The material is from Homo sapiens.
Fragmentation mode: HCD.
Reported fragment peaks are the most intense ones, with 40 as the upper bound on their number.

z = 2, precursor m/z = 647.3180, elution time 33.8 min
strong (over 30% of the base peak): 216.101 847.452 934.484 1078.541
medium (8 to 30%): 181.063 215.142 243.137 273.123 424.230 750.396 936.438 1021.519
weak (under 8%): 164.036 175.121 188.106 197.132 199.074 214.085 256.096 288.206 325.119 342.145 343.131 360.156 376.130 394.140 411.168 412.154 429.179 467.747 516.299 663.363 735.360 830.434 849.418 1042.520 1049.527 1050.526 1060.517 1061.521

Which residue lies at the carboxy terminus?
Arginine, symbol R.

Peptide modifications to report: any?
No, nothing to report.

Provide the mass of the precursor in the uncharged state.
1292.621 Da, from (m/z − 1.00728) × 2.

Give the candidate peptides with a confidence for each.
SQGSSPSFNNLR, firm, 99%

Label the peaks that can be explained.
175.121 (y1+); 188.106 (a2+); 199.074 (b2-NH3+); 216.101 (b2+); 256.096 (b3-NH3+); 273.123 (b3+); 288.206 (y2+); 342.145 (b4-H2O+); 343.131 (b4-NH3+); 360.156 (b4+); 424.230 (y7++); 429.179 (b5-H2O+); 467.747 (y8++); 516.299 (y4+); 663.363 (y5+); 750.396 (y6+); 847.452 (y7+); 934.484 (y8+); 1021.519 (y9+); 1061.521 (y10-NH3+); 1078.541 (y10+)

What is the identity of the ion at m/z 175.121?
The peak at m/z 175.121 is assigned to y1+, which represents the last residue (R), charge 1+.

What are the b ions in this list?
b2, b3 and b4.